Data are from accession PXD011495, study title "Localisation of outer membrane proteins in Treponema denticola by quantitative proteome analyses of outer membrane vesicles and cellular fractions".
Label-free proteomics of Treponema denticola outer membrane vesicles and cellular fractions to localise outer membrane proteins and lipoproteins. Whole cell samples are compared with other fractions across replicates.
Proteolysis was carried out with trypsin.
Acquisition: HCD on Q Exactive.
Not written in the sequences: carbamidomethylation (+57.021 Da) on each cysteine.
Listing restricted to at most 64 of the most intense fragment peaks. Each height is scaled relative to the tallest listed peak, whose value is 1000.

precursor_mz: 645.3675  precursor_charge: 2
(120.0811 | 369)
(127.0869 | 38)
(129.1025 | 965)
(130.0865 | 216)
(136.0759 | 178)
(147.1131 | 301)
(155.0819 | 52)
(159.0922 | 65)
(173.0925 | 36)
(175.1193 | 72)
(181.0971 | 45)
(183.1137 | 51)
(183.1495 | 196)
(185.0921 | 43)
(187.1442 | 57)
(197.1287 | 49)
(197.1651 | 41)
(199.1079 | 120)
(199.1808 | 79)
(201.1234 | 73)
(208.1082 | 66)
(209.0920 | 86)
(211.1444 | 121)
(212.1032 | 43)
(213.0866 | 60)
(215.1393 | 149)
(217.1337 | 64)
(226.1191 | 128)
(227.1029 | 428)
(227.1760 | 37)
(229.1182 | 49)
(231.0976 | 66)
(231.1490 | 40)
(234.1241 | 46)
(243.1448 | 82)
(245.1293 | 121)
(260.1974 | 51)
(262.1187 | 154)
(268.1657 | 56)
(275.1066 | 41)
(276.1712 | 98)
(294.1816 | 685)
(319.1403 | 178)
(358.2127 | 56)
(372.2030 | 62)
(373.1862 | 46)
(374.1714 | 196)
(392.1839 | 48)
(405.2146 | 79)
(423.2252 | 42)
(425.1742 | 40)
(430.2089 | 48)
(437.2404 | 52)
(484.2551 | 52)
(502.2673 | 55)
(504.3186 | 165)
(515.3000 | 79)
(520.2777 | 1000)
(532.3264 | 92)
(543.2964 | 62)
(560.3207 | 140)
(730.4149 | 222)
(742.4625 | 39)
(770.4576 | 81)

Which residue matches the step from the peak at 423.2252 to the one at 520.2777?
Measured gap 97.0525 versus residue mass 97.0528: a match to proline (P).

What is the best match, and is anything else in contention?
KNFGIPIPEFK
Confidence: very high

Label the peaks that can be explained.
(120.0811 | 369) Imm-F
(127.0869 | 38) none
(129.1025 | 965) y(1)-H2O+
(130.0865 | 216) y(1)-NH3+
(136.0759 | 178) none
(147.1131 | 301) y(1)+
(155.0819 | 52) none
(159.0922 | 65) none
(173.0925 | 36) none
(175.1193 | 72) none
(181.0971 | 45) none
(183.1137 | 51) none
(183.1495 | 196) internal IP-CO
(185.0921 | 43) none
(187.1442 | 57) none
(197.1287 | 49) none
(197.1651 | 41) none
(199.1079 | 120) internal PE-CO
(199.1808 | 79) none
(201.1234 | 73) none
(208.1082 | 66) none
(209.0920 | 86) internal PE-H2O
(211.1444 | 121) internal IP
(212.1032 | 43) none
(213.0866 | 60) none
(215.1393 | 149) none
(217.1337 | 64) none
(226.1191 | 128) b(2)-NH3+
(227.1029 | 428) internal PE
(227.1760 | 37) none
(229.1182 | 49) none
(231.0976 | 66) none
(231.1490 | 40) none
(234.1241 | 46) internal NF-CO
(243.1448 | 82) b(2)+
(245.1293 | 121) none
(260.1974 | 51) none
(262.1187 | 154) internal NF
(268.1657 | 56) internal GIP
(275.1066 | 41) none
(276.1712 | 98) y(2)-H2O+
(294.1816 | 685) y(2)+
(319.1403 | 178) internal NFG
(358.2127 | 56) none
(372.2030 | 62) b(3)-H2O+
(373.1862 | 46) b(3)-NH3+
(374.1714 | 196) internal PEF
(392.1839 | 48) none
(405.2146 | 79) y(3)-H2O+
(423.2252 | 42) y(3)+
(425.1742 | 40) none
(430.2089 | 48) b(4)-NH3+
(437.2404 | 52) internal PIPE
(484.2551 | 52) none
(502.2673 | 55) y(4)-H2O+
(504.3186 | 165) none
(515.3000 | 79) none
(520.2777 | 1000) y(4)+
(532.3264 | 92) a(5)+
(543.2964 | 62) b(5)-NH3+
(560.3207 | 140) b(5)+
(730.4149 | 222) y(6)+
(742.4625 | 39) a(7)+
(770.4576 | 81) b(7)+

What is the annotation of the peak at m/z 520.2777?
The ion y(4)+ accounts for m/z 520.2777: the last 4 residues (PEFK), charge 1+.

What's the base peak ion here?
At m/z 520.2777: y(4)+, corresponding to the last 4 residues (PEFK), charge 1+.

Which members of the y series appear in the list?
y1, y2, y3, y4 and y6.

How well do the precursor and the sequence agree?
Against the calculated m/z of 645.3663, the error is +1.9 ppm.